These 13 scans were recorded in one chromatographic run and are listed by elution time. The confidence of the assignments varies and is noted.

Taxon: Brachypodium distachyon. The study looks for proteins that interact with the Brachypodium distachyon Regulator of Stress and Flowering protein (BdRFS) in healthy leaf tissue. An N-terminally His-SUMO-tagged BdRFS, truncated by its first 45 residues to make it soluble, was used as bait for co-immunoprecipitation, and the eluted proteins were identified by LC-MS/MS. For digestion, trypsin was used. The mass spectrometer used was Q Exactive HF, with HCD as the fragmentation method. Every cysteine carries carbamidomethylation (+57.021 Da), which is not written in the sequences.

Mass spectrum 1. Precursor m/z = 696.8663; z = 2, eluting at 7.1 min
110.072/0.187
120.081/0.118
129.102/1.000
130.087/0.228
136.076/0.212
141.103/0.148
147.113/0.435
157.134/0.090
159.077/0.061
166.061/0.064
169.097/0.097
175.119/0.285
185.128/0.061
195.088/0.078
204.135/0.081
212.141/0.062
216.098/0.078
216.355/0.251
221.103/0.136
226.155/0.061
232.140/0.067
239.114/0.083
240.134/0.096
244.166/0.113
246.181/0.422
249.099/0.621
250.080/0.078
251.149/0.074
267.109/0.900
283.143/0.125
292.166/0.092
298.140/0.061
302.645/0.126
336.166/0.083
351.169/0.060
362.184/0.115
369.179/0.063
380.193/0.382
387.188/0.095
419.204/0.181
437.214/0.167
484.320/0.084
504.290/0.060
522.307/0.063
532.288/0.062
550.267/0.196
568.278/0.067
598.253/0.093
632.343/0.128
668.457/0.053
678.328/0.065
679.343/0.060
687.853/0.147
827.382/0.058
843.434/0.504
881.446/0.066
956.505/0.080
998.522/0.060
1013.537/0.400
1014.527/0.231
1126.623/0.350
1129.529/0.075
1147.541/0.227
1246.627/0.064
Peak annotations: [(147.113, "y1"), (246.181, "y2"), (632.343, "y5"), (843.434, "y7"), (1013.537, "y9"), (1126.623, "y10"), (267.109, "b2"), (380.193, "b3"), (437.214, "b4"), (1147.541, "b10"), (1246.627, "b11"), (129.102, "y1-H2O"), (130.087, "y1-NH3"), (249.099, "b2-H2O"), (362.184, "b3-H2O"), (419.204, "b4-H2O"), (532.288, "b5-H2O"), (1129.529, "b10-H2O"), (239.114, "a2"), (251.149, "internal HL"), (110.072, "immonium H")]
Possible sequences:
* EHLGLPNRDDVK: 99%
Mods: none | Elemental formula: C59H97N19O20 | Order not shown by the fragments: E1-H2, P6-N7, R8-D10

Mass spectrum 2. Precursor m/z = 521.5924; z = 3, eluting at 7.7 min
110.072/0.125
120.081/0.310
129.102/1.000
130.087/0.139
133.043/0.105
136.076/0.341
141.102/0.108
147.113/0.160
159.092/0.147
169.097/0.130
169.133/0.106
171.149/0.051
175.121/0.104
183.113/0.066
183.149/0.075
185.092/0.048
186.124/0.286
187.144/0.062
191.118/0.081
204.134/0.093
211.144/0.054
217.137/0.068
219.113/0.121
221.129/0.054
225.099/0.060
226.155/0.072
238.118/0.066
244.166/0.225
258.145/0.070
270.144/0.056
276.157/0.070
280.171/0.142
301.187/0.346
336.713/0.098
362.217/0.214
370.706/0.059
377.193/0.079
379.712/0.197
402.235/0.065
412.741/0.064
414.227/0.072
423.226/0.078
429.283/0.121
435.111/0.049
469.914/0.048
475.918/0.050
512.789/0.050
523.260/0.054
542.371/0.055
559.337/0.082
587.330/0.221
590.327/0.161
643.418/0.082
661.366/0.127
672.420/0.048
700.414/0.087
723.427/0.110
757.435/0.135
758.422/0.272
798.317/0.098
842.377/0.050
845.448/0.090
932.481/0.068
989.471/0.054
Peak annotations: [(147.113, "y1"), (204.134, "y2"), (301.187, "y3"), (402.235, "y4"), (989.471, "y9"), (186.124, "b2"), (129.102, "y1-H2O"), (130.087, "y1-NH3"), (169.097, "b2-NH3"), (270.144, "b3-NH3"), (110.072, "immonium H"), (120.081, "immonium F"), (159.092, "immonium W")]
Possible sequences:
* GKTTWDTFSHTPGK: 90%
Mods: none | Elemental formula: C70H103N19O22 | Order not shown by the fragments: G1-K2, T3-W5, D6-H10

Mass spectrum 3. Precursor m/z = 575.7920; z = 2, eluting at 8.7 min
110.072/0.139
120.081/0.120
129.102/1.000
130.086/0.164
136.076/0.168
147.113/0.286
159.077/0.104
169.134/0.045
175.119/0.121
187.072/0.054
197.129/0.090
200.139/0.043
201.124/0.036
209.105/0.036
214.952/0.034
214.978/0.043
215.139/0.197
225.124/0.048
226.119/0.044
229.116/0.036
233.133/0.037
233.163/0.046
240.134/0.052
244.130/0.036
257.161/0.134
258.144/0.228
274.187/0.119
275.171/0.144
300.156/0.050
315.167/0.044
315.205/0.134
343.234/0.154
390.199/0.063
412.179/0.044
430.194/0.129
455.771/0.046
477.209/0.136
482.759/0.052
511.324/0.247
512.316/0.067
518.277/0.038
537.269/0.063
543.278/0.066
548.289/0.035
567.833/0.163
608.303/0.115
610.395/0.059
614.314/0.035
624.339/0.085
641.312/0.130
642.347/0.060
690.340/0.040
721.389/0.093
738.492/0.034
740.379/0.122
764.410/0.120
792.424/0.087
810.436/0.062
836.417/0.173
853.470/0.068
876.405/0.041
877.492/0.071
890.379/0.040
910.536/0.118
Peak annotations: [(147.113, "y1"), (624.339, "y5"), (721.389, "y6"), (836.417, "y7"), (200.139, "b2"), (315.167, "b3"), (430.194, "b4"), (129.102, "y1-H2O"), (130.086, "y1-NH3"), (244.130, "y2-NH3"), (412.179, "b4-H2O"), (136.076, "immonium Y")]
Possible sequences:
* KADDPYSINK: 99%
Mods: none | Elemental formula: C50H79N13O18 | Order not shown by the fragments: K1-A2, Y6-N9

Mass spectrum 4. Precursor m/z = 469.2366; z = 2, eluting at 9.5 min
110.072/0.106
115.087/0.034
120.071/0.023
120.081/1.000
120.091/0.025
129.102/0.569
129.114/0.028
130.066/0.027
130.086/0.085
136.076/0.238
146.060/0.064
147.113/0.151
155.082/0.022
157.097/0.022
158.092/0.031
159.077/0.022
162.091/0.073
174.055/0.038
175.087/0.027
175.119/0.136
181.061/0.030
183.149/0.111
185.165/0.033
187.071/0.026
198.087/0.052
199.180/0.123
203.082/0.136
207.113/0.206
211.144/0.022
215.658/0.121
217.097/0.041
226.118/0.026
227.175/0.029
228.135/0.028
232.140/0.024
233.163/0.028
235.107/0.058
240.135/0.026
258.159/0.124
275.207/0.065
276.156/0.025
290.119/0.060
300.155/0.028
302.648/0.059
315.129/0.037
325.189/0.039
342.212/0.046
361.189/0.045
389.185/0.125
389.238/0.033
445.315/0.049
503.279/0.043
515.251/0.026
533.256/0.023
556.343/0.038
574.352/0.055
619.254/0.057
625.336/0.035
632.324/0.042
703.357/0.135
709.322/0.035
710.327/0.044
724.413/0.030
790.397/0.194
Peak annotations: [(147.113, "y1"), (276.156, "y2"), (389.238, "y3"), (503.279, "y4"), (632.324, "y5"), (703.357, "y6"), (790.397, "y7"), (235.107, "b2"), (129.102, "y1-H2O"), (130.086, "y1-NH3"), (217.097, "b2-H2O"), (207.113, "a2"), (315.129, "internal AEN"), (120.081, "immonium F")]
Possible sequences:
* FSAENLEK: 99%
Mods: none | Elemental formula: C41H64N10O15 | Order not shown by the fragments: none

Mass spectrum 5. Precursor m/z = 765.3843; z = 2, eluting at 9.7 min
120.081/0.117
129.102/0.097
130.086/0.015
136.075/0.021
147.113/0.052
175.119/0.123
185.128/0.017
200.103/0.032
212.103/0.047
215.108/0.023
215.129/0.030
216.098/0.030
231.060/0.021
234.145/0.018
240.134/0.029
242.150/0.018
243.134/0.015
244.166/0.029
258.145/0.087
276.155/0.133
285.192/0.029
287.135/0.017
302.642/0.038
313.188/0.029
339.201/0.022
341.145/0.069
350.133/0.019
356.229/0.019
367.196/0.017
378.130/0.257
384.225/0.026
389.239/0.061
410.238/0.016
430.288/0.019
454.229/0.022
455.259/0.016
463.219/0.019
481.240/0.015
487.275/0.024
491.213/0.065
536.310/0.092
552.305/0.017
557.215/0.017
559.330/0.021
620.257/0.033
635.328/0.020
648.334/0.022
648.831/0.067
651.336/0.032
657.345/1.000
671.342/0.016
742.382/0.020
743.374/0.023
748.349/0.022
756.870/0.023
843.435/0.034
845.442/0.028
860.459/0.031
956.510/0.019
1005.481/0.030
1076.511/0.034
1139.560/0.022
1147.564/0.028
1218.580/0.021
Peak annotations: [(175.119, "y1"), (430.288, "y3"), (559.330, "y4"), (860.459, "y7"), (487.275, "y8^2"), (657.345, "y11^2"), (557.215, "b5"), (671.342, "y5-NH3"), (742.382, "y6-NH3"), (843.435, "y7-NH3"), (956.510, "y8-NH3"), (648.334, "y11-H2O^2"), (648.831, "y11-NH3^2"), (756.870, "prec-NH3^2"), (212.103, "internal PN"), (243.134, "internal EL"), (341.145, "internal PNE"), (454.229, "internal PNEL")]
Possible sequences:
* TDPNELTAEEVRR: 99%
Mods: none | Elemental formula: C62H104N20O25 | Order not shown by the fragments: T1-D2, P3-E5, T7-E9, V11-R12

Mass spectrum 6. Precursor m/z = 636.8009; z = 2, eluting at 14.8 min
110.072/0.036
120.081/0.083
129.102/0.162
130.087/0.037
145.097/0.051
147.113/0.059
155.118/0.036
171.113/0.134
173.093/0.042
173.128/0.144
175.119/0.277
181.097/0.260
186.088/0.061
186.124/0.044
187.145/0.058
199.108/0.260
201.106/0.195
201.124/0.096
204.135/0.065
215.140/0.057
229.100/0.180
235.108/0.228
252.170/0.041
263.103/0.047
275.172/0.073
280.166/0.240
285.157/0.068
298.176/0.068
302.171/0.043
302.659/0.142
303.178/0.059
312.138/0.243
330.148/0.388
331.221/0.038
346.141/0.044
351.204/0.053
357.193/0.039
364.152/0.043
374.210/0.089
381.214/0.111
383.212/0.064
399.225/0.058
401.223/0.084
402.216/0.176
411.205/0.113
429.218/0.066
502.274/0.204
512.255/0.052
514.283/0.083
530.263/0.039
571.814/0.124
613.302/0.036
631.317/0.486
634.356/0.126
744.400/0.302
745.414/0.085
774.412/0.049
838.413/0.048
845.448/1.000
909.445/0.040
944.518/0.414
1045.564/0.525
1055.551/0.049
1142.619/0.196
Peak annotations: [(147.113, "y1"), (204.135, "y2"), (275.172, "y3"), (634.356, "y6"), (838.413, "y8"), (909.445, "y9"), (263.103, "b2"), (364.152, "b3"), (129.102, "y1-H2O"), (130.087, "y1-NH3"), (186.124, "y2-H2O"), (774.412, "y8-CH4SO"), (845.448, "y9-CH4SO"), (346.141, "b3-H2O"), (235.108, "a2"), (120.081, "immonium F")]
Possible sequences:
* DFTAGM[+15.9949]PYVAGK: 90%
Mods: oxidation on M6 | Elemental formula: C57H85N13O18S | Order not shown by the fragments: D1-F2, G5-M6, P7-V9

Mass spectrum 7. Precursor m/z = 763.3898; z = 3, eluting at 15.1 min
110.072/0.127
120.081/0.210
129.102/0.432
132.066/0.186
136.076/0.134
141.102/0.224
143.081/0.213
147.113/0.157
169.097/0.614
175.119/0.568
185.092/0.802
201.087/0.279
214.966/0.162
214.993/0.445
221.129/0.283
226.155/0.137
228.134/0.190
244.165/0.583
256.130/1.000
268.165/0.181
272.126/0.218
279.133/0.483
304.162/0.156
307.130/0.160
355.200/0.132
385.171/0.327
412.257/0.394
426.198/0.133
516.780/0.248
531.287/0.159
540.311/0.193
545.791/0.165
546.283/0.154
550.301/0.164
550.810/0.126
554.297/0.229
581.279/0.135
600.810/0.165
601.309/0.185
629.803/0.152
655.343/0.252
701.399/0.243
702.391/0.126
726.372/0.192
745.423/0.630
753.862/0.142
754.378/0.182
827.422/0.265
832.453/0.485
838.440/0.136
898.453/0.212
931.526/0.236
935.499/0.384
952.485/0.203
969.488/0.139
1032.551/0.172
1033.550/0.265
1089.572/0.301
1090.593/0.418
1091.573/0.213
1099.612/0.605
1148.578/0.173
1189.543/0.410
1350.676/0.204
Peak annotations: [(175.119, "y1"), (745.423, "y7"), (832.453, "y8"), (931.526, "y9"), (1099.612, "y11"), (1189.543, "b11"), (110.072, "immonium H"), (136.076, "immonium Y")]
Possible sequences:
* SSGSYHKEDVVPAVSPLTASTR: 60%

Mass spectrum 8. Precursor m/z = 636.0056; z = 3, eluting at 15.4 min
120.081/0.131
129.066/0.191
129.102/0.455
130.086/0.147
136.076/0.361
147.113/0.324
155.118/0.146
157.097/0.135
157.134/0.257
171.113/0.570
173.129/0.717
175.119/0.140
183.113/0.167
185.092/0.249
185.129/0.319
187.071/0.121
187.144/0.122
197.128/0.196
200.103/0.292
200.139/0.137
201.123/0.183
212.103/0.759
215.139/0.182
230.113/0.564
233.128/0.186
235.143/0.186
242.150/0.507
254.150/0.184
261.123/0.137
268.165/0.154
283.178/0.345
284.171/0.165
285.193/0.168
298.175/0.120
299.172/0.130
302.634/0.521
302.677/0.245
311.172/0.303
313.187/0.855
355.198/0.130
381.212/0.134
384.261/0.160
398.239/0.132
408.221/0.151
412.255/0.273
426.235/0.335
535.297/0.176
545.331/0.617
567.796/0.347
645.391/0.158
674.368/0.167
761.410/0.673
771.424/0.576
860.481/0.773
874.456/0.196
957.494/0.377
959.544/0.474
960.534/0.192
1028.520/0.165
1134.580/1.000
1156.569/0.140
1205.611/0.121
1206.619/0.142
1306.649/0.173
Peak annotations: [(147.113, "y1"), (645.391, "y6"), (874.456, "y8"), (1134.580, "y10"), (567.796, "y10^2"), (1205.611, "y11"), (1306.649, "y12"), (129.066, "b2"), (230.113, "b3"), (129.102, "y1-H2O"), (130.086, "y1-NH3"), (212.103, "b3-H2O"), (311.172, "b4-H2O"), (136.076, "immonium Y"), (1206.619, "y11 13C")]
Possible sequences:
* GATVGTLTAPYNDAEAVKK: 90%
Mods: none | Elemental formula: C83H136N22O29 | Order not shown by the fragments: G1-A2, V4-L7, P10-Y11, N12-D13, A14-K18

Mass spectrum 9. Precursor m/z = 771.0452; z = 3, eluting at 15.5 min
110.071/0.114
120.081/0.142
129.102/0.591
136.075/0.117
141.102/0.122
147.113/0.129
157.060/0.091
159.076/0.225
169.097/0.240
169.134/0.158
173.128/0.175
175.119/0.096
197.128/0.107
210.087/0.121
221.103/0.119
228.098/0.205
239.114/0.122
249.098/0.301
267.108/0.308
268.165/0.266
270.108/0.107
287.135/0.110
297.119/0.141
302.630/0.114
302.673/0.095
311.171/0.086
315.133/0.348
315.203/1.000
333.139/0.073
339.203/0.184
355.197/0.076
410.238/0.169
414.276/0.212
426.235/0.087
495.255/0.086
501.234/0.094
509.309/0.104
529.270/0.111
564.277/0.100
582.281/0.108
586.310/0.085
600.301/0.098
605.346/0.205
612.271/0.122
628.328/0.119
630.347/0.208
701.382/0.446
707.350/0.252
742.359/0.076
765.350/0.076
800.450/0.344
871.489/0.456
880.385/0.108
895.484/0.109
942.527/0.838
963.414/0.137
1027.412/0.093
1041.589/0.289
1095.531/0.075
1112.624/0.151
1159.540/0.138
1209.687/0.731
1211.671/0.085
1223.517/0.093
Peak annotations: [(175.119, "y1"), (765.350, "y6"), (880.385, "y7"), (1027.412, "y8"), (1223.517, "y10"), (612.271, "y10^2"), (963.414, "y8-CH4SO"), (1159.540, "y10-CH4SO"), (707.350, "b13-H2O^2"), (173.128, "a2"), (120.081, "immonium F")]
Possible sequences:
* SIKPVNFQSSPVM[+15.9949]DNETVM[+15.9949]R: 90%
Mods: oxidation on M13 and oxidation on M19 | Elemental formula: C97H159N27O34S2 | Order not shown by the fragments: S1-S10, P11-V12, N15-M19

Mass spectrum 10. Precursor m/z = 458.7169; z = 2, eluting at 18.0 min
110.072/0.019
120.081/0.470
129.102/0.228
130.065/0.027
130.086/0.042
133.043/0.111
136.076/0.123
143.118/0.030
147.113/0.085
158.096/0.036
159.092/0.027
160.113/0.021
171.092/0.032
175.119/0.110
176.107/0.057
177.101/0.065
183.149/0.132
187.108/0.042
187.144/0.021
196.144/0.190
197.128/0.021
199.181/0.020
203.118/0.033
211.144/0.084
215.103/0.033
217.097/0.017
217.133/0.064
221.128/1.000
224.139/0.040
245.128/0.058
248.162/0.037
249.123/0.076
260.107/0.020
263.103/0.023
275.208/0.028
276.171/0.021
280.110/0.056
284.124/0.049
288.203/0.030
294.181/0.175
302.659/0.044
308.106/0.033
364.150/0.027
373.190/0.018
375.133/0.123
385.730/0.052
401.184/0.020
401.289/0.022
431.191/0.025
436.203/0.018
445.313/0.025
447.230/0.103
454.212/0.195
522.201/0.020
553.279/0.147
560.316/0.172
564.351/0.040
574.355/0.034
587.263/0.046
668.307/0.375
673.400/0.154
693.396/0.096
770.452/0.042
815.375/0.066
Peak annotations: [(147.113, "y1"), (294.181, "y2"), (454.212, "y3"), (553.279, "y4"), (668.307, "y5"), (815.375, "y6"), (249.123, "b2"), (364.150, "b3"), (129.102, "y1-H2O"), (130.086, "y1-NH3"), (276.171, "y2-H2O"), (436.203, "y3-H2O"), (221.128, "a2"), (187.108, "internal DV-CO"), (215.103, "internal DV"), (260.107, "internal VC"), (263.103, "internal FD"), (280.110, "internal CF-CO"), (308.106, "internal CF"), (375.133, "internal DVC"), (522.201, "internal FDVC"), (120.081, "immonium F"), (133.043, "immonium C(cam)")]
Possible sequences:
* TFDVCFK: 99%
Mods: only the fixed ones | Elemental formula: C42H61N9O12S | Order not shown by the fragments: none

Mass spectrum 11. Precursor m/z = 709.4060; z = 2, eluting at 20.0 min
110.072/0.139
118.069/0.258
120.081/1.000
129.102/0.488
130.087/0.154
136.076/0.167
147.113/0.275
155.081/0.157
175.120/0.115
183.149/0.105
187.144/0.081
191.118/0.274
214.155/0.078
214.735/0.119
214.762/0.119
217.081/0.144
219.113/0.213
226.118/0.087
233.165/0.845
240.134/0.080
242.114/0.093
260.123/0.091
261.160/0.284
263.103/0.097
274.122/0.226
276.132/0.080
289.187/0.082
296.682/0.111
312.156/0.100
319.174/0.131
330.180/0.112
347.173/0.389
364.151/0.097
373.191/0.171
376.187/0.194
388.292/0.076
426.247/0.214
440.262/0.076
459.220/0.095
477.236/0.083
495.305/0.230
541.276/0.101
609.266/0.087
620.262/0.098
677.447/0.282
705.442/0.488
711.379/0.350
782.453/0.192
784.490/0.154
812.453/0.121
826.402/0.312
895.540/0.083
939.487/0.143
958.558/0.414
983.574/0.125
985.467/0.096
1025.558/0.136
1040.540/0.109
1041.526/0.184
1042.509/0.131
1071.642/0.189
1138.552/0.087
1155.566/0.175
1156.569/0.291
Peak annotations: [(147.113, "y1"), (388.292, "y3"), (958.558, "y9"), (1071.642, "y10"), (219.113, "b2"), (347.173, "b3"), (129.102, "y1-H2O"), (130.087, "y1-NH3"), (191.118, "a2"), (319.174, "a3"), (120.081, "immonium F")]
Possible sequences:
* AFQIGAVEVDKIK: 90%
Mods: none | Elemental formula: C65H108N16O19 | Order not shown by the fragments: A1-F2, G5-D10, K11-I12
Further peaks fit a co-eluting peptide: LFDTLDGLDHAAK, charge 2, m/z 708.36; its peaks: b2 261.160, y3 289.187, b3 376.187, y4 426.247, b4 477.236, y5 541.276, y7 711.379, y8 826.402, y9 939.487, y10 1040.540, y11 1155.566

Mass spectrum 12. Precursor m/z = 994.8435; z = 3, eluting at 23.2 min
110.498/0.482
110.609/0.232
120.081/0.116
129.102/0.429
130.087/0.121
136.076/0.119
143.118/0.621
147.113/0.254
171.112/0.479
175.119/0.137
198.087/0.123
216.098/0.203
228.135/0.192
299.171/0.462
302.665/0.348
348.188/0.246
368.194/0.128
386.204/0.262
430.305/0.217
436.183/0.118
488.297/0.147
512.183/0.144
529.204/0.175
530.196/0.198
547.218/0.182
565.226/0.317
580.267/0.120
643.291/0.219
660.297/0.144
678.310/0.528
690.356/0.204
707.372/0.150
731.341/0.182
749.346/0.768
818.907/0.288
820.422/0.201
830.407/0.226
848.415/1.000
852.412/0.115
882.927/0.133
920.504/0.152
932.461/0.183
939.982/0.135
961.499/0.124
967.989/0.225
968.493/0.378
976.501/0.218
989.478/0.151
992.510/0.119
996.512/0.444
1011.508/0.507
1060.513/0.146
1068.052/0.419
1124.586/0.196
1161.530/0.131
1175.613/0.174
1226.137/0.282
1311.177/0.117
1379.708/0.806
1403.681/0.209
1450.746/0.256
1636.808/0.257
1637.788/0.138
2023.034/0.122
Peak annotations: [(147.113, "y1"), (348.188, "y4"), (707.372, "y7"), (920.504, "y9"), (1379.708, "y14"), (690.356, "y14^2"), (1450.746, "y15"), (1636.808, "y17"), (818.907, "y17^2"), (882.927, "y18^2"), (967.989, "y20^2"), (1011.508, "y21^2"), (1068.052, "y22^2"), (1124.586, "y23^2"), (171.112, "b2"), (299.171, "b3"), (386.204, "b4"), (848.415, "b8"), (961.499, "b9"), (129.102, "y1-H2O"), (130.087, "y1-NH3"), (368.194, "b4-H2O"), (830.407, "b8-H2O"), (143.118, "a2"), (820.422, "a8"), (198.087, "internal QS-H2O"), (216.098, "internal QS"), (228.135, "internal VQ"), (120.081, "immonium F"), (136.076, "immonium Y"), (968.493, "y20^2 13C")]
Possible sequences:
* AVQSM[+15.9949]TTLISGLQGEAPSGFAGRPYVGGSK: 99%
Mods: oxidation on M5 | Elemental formula: C129H208N36O43S | Order not shown by the fragments: A1-V2, M5-T7, G11-L12, G14-E15, P17-A21, G22-R23, P24-V26, G27-S29

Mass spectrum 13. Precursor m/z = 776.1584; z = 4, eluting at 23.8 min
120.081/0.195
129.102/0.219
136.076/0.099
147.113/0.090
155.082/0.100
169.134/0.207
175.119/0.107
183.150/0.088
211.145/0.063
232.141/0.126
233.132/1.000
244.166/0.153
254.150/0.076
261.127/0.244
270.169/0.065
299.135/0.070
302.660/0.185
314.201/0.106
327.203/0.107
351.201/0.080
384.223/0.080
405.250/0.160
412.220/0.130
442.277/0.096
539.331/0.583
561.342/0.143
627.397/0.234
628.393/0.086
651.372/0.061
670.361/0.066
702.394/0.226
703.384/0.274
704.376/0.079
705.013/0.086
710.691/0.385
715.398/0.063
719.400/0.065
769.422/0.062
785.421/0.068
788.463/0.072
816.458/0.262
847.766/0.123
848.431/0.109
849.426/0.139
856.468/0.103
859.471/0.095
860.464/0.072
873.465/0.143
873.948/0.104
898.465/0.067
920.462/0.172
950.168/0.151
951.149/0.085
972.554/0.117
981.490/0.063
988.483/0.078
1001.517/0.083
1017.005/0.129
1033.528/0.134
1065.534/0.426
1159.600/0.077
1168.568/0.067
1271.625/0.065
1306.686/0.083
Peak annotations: [(175.119, "y1"), (627.397, "y5"), (314.201, "y5^2"), (715.398, "y12^2"), (873.465, "y15^2"), (988.483, "y17^2"), (1017.005, "y18^2"), (1065.534, "y19^2"), (710.691, "y19^3"), (847.766, "y24^3"), (950.168, "y27^3"), (1001.517, "y29^3"), (254.150, "b3"), (351.201, "b4"), (561.342, "b6"), (859.471, "b10"), (972.554, "b11"), (129.102, "a2"), (299.135, "internal PSGG"), (405.250, "internal PPPL"), (412.220, "internal PSGGL"), (120.081, "immonium F")]
Possible sequences:
* VGPPPLPSGGLPGTENSDEARDFALPLKNR: 90%
Mods: none | Elemental formula: C136H217N39O44 | Order not shown by the fragments: G2-P3, P5-L6, P7-G10, T14-E15, N16-D18, E19-L25, P26-N29